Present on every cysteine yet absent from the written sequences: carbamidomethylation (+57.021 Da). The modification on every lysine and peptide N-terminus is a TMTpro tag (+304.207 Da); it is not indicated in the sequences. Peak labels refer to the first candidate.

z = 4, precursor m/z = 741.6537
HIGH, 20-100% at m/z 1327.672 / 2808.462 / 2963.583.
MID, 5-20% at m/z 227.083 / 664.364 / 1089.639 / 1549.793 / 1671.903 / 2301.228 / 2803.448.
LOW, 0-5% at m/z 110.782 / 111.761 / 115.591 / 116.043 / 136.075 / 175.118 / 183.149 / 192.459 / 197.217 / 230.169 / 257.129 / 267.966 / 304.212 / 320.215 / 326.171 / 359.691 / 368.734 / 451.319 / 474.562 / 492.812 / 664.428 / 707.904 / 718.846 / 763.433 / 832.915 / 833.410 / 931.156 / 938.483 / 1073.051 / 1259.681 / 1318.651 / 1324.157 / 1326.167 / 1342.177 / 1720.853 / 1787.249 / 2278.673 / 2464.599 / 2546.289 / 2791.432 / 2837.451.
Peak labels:
m/z 175.118: y1
m/z 304.212: y2^2+
m/z 368.734: y3^2+
m/z 1549.793: y11
m/z 832.915: y12^2+
m/z 2546.289: y20
m/z 664.364: b3
m/z 763.433: b4
m/z 1089.639: b7
m/z 707.904: b10^2+
m/z 1671.903: b13
m/z 2963.583: precursor
m/z 833.410: y12^2+ isotope
Proposed sequence: IMDVLGRPIDEAGPIACDEKR
Confidence: 0.90
Also possible: -
Formula: C115[13C]14H217N31[15N]4O39S2 | Precursor error: -0.3 ppm | Share of listed intensity explained: 43% | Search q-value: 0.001 | Measured neutral mass: 2962.586 Da | Stretches of unproven order: M2-D3, L5-R7, P8-I9, E11-G13, P14-D18

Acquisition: Digestion of the proteins employed trypsin. The mass spectrometer used for acquisition was Orbitrap Exploris 480. Fragment peaks have been charge-reduced to 1+ wherever their charge could be determined.